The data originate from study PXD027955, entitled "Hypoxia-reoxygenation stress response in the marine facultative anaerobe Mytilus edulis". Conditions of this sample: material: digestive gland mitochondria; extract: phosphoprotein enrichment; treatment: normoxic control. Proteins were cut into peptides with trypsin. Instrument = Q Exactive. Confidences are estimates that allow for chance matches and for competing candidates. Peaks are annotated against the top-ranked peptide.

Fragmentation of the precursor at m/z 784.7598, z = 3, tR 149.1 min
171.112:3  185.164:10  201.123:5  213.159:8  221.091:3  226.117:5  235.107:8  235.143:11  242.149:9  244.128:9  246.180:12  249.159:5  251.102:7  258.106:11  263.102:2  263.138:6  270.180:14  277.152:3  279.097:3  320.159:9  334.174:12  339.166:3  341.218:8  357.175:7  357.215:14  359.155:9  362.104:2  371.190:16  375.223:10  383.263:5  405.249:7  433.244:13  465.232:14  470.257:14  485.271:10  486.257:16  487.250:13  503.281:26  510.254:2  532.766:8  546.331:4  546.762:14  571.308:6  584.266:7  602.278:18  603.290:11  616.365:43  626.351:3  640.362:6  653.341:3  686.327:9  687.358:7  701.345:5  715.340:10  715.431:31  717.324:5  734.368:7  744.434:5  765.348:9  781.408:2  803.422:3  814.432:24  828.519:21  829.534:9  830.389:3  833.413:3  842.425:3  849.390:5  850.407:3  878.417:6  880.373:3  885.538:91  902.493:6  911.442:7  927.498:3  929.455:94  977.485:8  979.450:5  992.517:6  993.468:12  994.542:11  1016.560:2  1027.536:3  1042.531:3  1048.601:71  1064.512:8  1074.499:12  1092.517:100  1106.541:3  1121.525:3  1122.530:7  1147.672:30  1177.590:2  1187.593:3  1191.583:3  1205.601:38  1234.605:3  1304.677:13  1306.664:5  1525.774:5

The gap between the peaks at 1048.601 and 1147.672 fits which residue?
The difference is 99.071, which corresponds to valine (V), residue mass 99.068.

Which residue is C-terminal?
K = lysine.

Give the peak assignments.
y2 +VK	246.180
y3 +E	375.223
y4 +Q	503.281
y5 +I	616.365
y6 +V	715.431
y7 +I	828.519
y8 +G	885.538
y9 +Y	1048.601
y10 +V	1147.672
b3 +SGV	244.128
b4 +D	359.155
b5 +K	487.250
b6 +D	602.278
b8 +IV	814.432
b9 +D	929.455
b9++	465.232
b10 +Y	1092.517
b10++	546.762
b11 +I	1205.601
b12 +V	1304.677
b13++ +Y	734.368
y3-H2O	357.215
y4-H2O	485.271
y4-NH3	486.257
b3-H2O	226.117
b6-H2O	584.266
b9-H2O	911.442
b10-H2O	1074.499
b11-H2O	1187.593
internal GI	171.112
internal IV-CO	185.164
internal IV	213.159
internal YG	221.091
internal VY-CO	235.143
internal IQ	242.149
internal YI-CO	249.159
internal DY-CO	251.102
internal QE	258.106
internal VY	263.138
internal GIV	270.180
internal YI	277.152
internal DY	279.097
internal VYG	320.159
internal YGI	334.174
internal QEV-H2O	339.166
internal VIQ	341.218
internal QEV	357.175
internal IQE	371.190
internal GIVI	383.263
internal IVYG	433.244
internal VIQE	470.257

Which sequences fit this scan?
SGVDKDIVDYIVYGIVIQEVK (confidence 98%)

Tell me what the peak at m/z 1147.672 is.
m/z 1147.672 is due to y10, that is, the last 10 residues (VYGIVIQEVK), charge 1+.

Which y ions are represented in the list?
y2, y3, y4, y5, y6, y7, y8, y9 and y10.

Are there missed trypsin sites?
1 skipped, after K5.

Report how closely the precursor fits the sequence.
The theoretical value, m/z 784.7614, yields a relative error of -2.1 ppm.